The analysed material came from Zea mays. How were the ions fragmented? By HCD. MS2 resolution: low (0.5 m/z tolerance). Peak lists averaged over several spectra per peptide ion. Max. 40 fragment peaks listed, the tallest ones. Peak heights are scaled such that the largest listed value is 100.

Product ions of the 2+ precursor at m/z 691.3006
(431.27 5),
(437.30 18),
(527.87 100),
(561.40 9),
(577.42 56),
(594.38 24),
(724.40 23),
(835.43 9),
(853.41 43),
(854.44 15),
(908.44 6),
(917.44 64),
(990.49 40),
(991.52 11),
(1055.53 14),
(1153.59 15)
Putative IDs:
#1 VEVHEYDM[Oxidation]SEK (probable, 90%)
Modified residues: oxidation on M8
Elemental formula: C58H88N14O23S
Calculated monoisotopic mass: 1380.5867 Da
Cleavages seen: 4 of 10
Fragment matches: a4 437.30, y8(2+) 527.87, y9(2+) 577.42, b5 594.38, y7 917.44, y9 1153.59